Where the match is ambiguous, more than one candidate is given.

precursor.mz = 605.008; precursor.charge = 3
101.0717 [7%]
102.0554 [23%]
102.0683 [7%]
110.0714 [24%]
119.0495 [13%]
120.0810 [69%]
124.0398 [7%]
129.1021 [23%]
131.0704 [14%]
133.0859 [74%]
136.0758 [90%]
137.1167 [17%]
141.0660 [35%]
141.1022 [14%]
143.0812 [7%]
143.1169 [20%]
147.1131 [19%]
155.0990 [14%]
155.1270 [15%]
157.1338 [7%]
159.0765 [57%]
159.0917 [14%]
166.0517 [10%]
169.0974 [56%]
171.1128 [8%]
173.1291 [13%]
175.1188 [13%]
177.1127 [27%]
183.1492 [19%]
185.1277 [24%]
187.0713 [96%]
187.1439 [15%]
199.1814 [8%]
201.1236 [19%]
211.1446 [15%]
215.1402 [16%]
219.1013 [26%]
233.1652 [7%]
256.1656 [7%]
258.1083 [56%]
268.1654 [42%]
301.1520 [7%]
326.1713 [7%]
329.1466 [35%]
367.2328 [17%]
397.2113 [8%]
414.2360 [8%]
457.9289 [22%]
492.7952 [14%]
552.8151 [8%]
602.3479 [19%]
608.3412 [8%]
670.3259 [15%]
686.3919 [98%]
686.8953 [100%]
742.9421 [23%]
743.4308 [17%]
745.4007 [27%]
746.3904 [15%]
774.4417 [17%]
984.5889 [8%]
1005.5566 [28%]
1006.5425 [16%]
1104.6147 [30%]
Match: GEAALPAVVFLHGLFGSK
Confidence: 0.99
Calculated mass: 1811.9934 Da
Intensity explained: 51%
Species: Homo sapiens
Neutral mass: 1812.002 Da
Annotation: y1+ = 147.1131, y6+ = 608.3412, y7+ = 745.4007, y9+ = 1005.5566, y10+ = 1104.6147, y10++ = 552.8151, y11++ = 602.3479, y13++ = 686.3919, y14++ = 742.9421, b2+ = 187.0713, b3+ = 258.1083, b4+ = 329.1466, y1-H2O+ = 129.1021, a2+ = 159.0765, a4+ = 301.1520, int(AAL) = 256.1656, int(PAV) = 268.1654, int(PAVV) = 367.2328, imm. E = 102.0554, imm. H = 110.0714, imm. F = 120.0810, y13++ 13C = 686.8953

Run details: Species sampled: Homo sapiens. The study characterizes the proteome of gland-confined prostate tumors and adjacent non-malignant prostate tissue from formalin-fixed paraffin-embedded radical prostatectomy specimens. Tissue lysates were quantified against a Super-SILAC spike-in standard and fractionated by strong anion exchange; this part holds fractions from four specimens. FFPE tissue protein extraction, Super-SILAC spike-in standard, FASP digestion, SAX fractionation into 6 fractions, LC-MS/MS on Q Exactive. Sample details: material: prostate tissue (FFPE); method: Super-SILAC spike-in, Q Exactive; extract: whole cell protein extract, FASP, SAX fractionated. The technique used to fragment the peptides was HCD.